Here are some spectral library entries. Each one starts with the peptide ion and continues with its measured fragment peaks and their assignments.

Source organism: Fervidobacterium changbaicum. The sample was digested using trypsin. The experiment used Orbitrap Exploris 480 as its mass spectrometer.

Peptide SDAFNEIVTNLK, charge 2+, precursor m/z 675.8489
- peak 226.561 I=100
- peak 120.081 I=72 = immonium F
- peak 136.075 I=50
- peak 203.066 I=49 = b2+
- peak 274.102 I=48 = b3+
- peak 475.287 I=40 = y4+
- peak 687.442 I=37 = y6+
- peak 930.527 I=35 = y8+
- peak 221.128 I=29
- peak 249.159 I=28
- peak 574.354 I=26 = y5+
- peak 226.530 I=25
- peak 216.098 I=23
- peak 974.539 I=21
- peak 973.505 I=20
- peak 129.102 I=20 = y1-H2O+
- peak 277.154 I=19
- peak 249.125 I=18
- peak 1077.591 I=17 = y9+
- peak 816.489 I=17 = y7+
- peak 201.123 I=15
- peak 191.118 I=15
- peak 175.118 I=14
- peak 147.113 I=13 = y1+
- peak 157.060 I=13
- peak 183.148 I=13
- peak 229.154 I=13
- peak 175.071 I=12 = a2+
- peak 260.197 I=12 = y2+
- peak 648.349 I=12
- peak 1103.593 I=11
- peak 374.239 I=11 = y3+
- peak 244.092 I=11
- peak 262.117 I=11
- peak 393.178 I=10
- peak 378.165 I=10
- peak 518.195 I=10
- peak 1073.591 I=9
- peak 975.509 I=9
- peak 1072.566 I=9
- peak 875.467 I=9
- peak 228.134 I=9
- peak 575.365 I=8
- peak 391.161 I=8 = internal FNE
- peak 133.042 I=8
- peak 211.143 I=8
- peak 276.102 I=7
- peak 506.209 I=7
- peak 200.139 I=7
- peak 173.128 I=6
- peak 179.049 I=6
- peak 456.249 I=6
- peak 174.531 I=6
Estimated confidence: 99%

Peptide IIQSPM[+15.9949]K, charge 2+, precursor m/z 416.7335
- peak 199.181 I=100 = a2+
- peak 129.102 I=99 = y1-H2O+
- peak 226.562 I=79
- peak 157.134 I=74
- peak 756.377 I=72
- peak 175.119 I=71
- peak 136.076 I=57
- peak 147.113 I=47 = y1+
- peak 186.124 I=46
- peak 614.315 I=42
- peak 391.200 I=42 = y3+
- peak 345.977 I=36
- peak 120.081 I=35
- peak 130.087 I=32 = y1-NH3+
- peak 212.103 I=32
- peak 178.053 I=31
- peak 525.266 I=30
- peak 719.373 I=27 = y6+
- peak 346.975 I=26
- peak 214.118 I=26
- peak 187.144 I=25
- peak 820.376 I=24
- peak 606.291 I=22 = y5+
- peak 618.348 I=22
- peak 589.272 I=21
- peak 171.112 I=20
- peak 167.082 I=20
- peak 519.314 I=20
- peak 407.239 I=20
- peak 185.129 I=19
- peak 414.234 I=19 = y4-CH4SO+
- peak 327.204 I=19 = y3-CH4SO+
- peak 478.232 I=19 = y4+
- peak 226.532 I=19
- peak 248.161 I=18
- peak 542.295 I=18 = y5-CH4SO+
- peak 440.262 I=18
- peak 372.187 I=17
- peak 201.123 I=17
- peak 343.208 I=16
- peak 344.976 I=16
- peak 349.209 I=15
- peak 227.176 I=15 = b2+
- peak 204.135 I=15
- peak 215.139 I=15
- peak 484.349 I=15
- peak 485.274 I=15
- peak 571.270 I=14
- peak 532.279 I=14
- peak 397.171 I=14
- peak 143.118 I=14
- peak 235.119 I=14
- peak 438.221 I=13
- peak 620.315 I=13
- peak 447.221 I=13
- peak 505.267 I=13
- peak 588.278 I=12 = y5-H2O+
- peak 155.082 I=12
- peak 182.093 I=12
- peak 197.130 I=12
- peak 288.205 I=12
- peak 558.266 I=12
- peak 156.077 I=12
- peak 479.227 I=12
Estimated confidence: 99%

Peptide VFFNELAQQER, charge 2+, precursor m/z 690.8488
- peak 157.133 I=100 = internal LA-CO
- peak 120.081 I=70 = immonium F
- peak 219.149 I=51 = a2+
- peak 1134.551 I=48 = y9+
- peak 631.314 I=46 = y5+
- peak 736.312 I=44
- peak 300.155 I=41
- peak 987.483 I=41 = y8+
- peak 185.128 I=37 = internal LA
- peak 744.397 I=34 = y6+
- peak 735.308 I=31
- peak 247.144 I=31 = b2+
- peak 319.140 I=24
- peak 873.440 I=24 = y7+
- peak 187.108 I=22
- peak 1194.475 I=20
- peak 980.384 I=14
- peak 560.279 I=13 = y4+
- peak 175.119 I=13 = y1+
- peak 847.345 I=11
- peak 226.568 I=11
- peak 417.178 I=11
- peak 215.102 I=10
- peak 554.232 I=10
- peak 262.118 I=10 = internal FN
- peak 226.536 I=9
- peak 1117.529 I=9 = y9-NH3+
- peak 1079.448 I=7
- peak 267.149 I=7 = internal FF-CO
- peak 330.130 I=7
- peak 253.093 I=7
- peak 432.219 I=7 = y3+
- peak 846.339 I=7
- peak 229.119 I=7
- peak 391.158 I=7 = internal FNE
- peak 638.260 I=7
- peak 434.164 I=7
- peak 865.352 I=6
- peak 979.386 I=6
- peak 970.444 I=6
- peak 1096.541 I=6
- peak 718.304 I=5
- peak 244.092 I=5 = internal NE
- peak 526.240 I=5
- peak 1281.624 I=5 = y10+
- peak 245.078 I=5
- peak 166.086 I=4
- peak 229.154 I=4
- peak 304.160 I=4 = y2+
- peak 459.223 I=4
- peak 1193.479 I=4
- peak 717.297 I=4
- peak 855.431 I=4 = y7-H2O+
- peak 572.246 I=4
- peak 793.389 I=4
- peak 295.143 I=4 = internal FF
- peak 1145.525 I=3
- peak 316.114 I=3
- peak 581.239 I=3
- peak 1176.459 I=3
- peak 637.293 I=3 = b5+
- peak 409.187 I=3 = internal FFN
- peak 971.462 I=3
- peak 864.356 I=3
Estimated confidence: 99%

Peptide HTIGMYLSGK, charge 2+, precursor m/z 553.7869
- peak 276.101 I=100
- peak 278.098 I=27
- peak 179.048 I=23
- peak 239.114 I=21 = b2+
- peak 291.166 I=20 = y3+
- peak 129.102 I=18 = y1-H2O+
- peak 544.780 I=17 = prec-H2O++
- peak 136.075 I=17 = immonium Y
- peak 204.134 I=14 = y2+
- peak 868.458 I=14 = y8+
- peak 147.113 I=13 = y1+
- peak 226.546 I=12
- peak 755.375 I=10 = y7+
- peak 969.503 I=10 = y9+
- peak 249.159 I=9 = internal YL-CO
- peak 404.251 I=7 = y4+
- peak 703.319 I=7 = b6+
- peak 130.086 I=7 = y1-NH3+
- peak 195.088 I=7
- peak 166.098 I=6
- peak 685.315 I=5 = b6-H2O+
- peak 211.119 I=5 = a2+
- peak 567.311 I=5 = y5+
- peak 181.044 I=5
- peak 186.124 I=5 = y2-H2O+
- peak 540.260 I=5 = b5+
- peak 798.397 I=4 = b7-H2O+
- peak 821.376 I=4
- peak 979.493 I=4
- peak 143.117 I=4 = internal IG-CO
- peak 290.160 I=4
- peak 277.154 I=3 = internal YL
- peak 352.131 I=3 = internal GMY
- peak 229.154 I=3
- peak 133.043 I=3
- peak 120.080 I=3
- peak 193.108 I=2
- peak 522.246 I=2 = b5-H2O+
- peak 816.400 I=2 = b7+
- peak 138.066 I=2
- peak 194.092 I=2
- peak 221.104 I=2 = b2-H2O+
- peak 675.324 I=2 = a6+
- peak 885.427 I=2 = b8-H2O+
- peak 171.113 I=2 = internal IG
- peak 505.262 I=2
- peak 548.251 I=2
- peak 258.145 I=2 = internal LSG
- peak 175.119 I=2
- peak 215.139 I=2 = internal TI
- peak 465.213 I=2 = internal IGMY
- peak 308.174 I=2
- peak 212.041 I=2
- peak 306.193 I=2
- peak 413.182 I=2
- peak 788.404 I=2
- peak 201.123 I=2 = internal LS
- peak 156.076 I=2
- peak 469.136 I=2
- peak 578.307 I=2
- peak 531.271 I=2
- peak 409.218 I=1 = b4+
- peak 129.113 I=1
- peak 260.043 I=1
Estimated confidence: 99%

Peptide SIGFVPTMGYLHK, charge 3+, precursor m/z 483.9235
- peak 173.128 I=100 = a2+
- peak 120.081 I=99 = immonium F
- peak 695.387 I=42
- peak 129.102 I=39 = y1-H2O+
- peak 598.332 I=33
- peak 946.487 I=30 = y8+
- peak 205.097 I=30
- peak 640.320 I=25
- peak 191.118 I=25
- peak 348.198 I=23
- peak 226.566 I=23
- peak 451.265 I=22
- peak 599.360 I=22
- peak 159.113 I=21
- peak 219.112 I=21
- peak 217.134 I=21
- peak 177.103 I=19
- peak 211.144 I=17
- peak 201.123 I=15 = b2+
- peak 245.130 I=15
- peak 473.741 I=15 = y8++
- peak 175.118 I=14
- peak 747.443 I=14
- peak 600.377 I=14
- peak 226.534 I=13
- peak 183.149 I=13
- peak 147.113 I=12 = y1+
- peak 136.076 I=11 = immonium Y
- peak 187.108 I=10
- peak 389.238 I=10
- peak 748.398 I=10
- peak 258.144 I=9 = b3+
- peak 923.604 I=9
- peak 302.136 I=9
- peak 130.086 I=9 = y1-NH3+
- peak 321.156 I=9
- peak 300.191 I=9
- peak 284.170 I=9 = y2+
- peak 634.355 I=8
- peak 338.182 I=8
- peak 922.607 I=8
- peak 128.107 I=8
- peak 849.430 I=8 = y7+
- peak 229.154 I=8
- peak 660.373 I=8
- peak 199.108 I=8
- peak 276.155 I=7
- peak 324.228 I=7
- peak 398.213 I=7 = y10+++
- peak 550.333 I=7
- peak 503.326 I=7
- peak 161.091 I=7
- peak 156.077 I=6
- peak 120.091 I=6
- peak 753.411 I=6
- peak 800.371 I=6
- peak 233.164 I=6
- peak 173.147 I=6
- peak 697.378 I=6
- peak 527.238 I=5
- peak 171.113 I=5
- peak 617.336 I=5 = y5+
- peak 779.457 I=5
- peak 736.422 I=5
Estimated confidence: 99%

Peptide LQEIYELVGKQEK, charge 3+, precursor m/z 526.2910
- peak 645.335 I=100
- peak 215.139 I=86
- peak 136.076 I=69 = immonium Y
- peak 509.272 I=67
- peak 589.331 I=59 = y5+
- peak 419.241 I=48
- peak 131.118 I=47
- peak 512.748 I=45
- peak 688.397 I=42 = y6+
- peak 380.161 I=40
- peak 491.225 I=35
- peak 302.171 I=35
- peak 801.483 I=32 = y7+
- peak 293.113 I=32
- peak 242.150 I=31 = b2+
- peak 1093.586 I=30 = y9+
- peak 930.526 I=25 = y8+
- peak 226.540 I=24
- peak 547.298 I=24 = y9++
- peak 129.102 I=23 = y1-H2O+
- peak 217.097 I=23
- peak 120.081 I=23
- peak 147.113 I=18 = y1+
- peak 225.123 I=18 = b2-NH3+
- peak 723.882 I=18 = y12-NH3++
- peak 200.071 I=18
- peak 406.198 I=17 = internal EIY
- peak 352.166 I=17
- peak 175.119 I=16
- peak 243.132 I=14
- peak 548.285 I=14
- peak 371.193 I=13 = b3+
- peak 363.131 I=13
- peak 668.362 I=11 = y11++
- peak 258.109 I=11
- peak 517.225 I=11
- peak 197.128 I=10
- peak 226.572 I=10
- peak 265.119 I=10
- peak 208.107 I=10
- peak 226.118 I=9
- peak 185.092 I=9
- peak 337.118 I=9
- peak 249.160 I=9
- peak 274.118 I=9
- peak 603.838 I=8 = y10++
- peak 659.856 I=8 = y11-H2O++ isotope
- peak 323.171 I=8
- peak 146.061 I=8
- peak 404.214 I=8 = y3+
- peak 130.086 I=7 = y1-NH3+
- peak 838.424 I=7
- peak 294.181 I=7
- peak 354.168 I=7 = b3-NH3+
- peak 659.357 I=7 = y11-H2O++
- peak 606.261 I=7
- peak 465.765 I=7 = y8++
- peak 212.103 I=7
- peak 535.240 I=7 = internal EIYE
- peak 186.124 I=7
- peak 386.204 I=7 = y3-H2O+
- peak 402.213 I=6
- peak 723.384 I=6 = y12-H2O++
- peak 179.049 I=6
Estimated confidence: 99%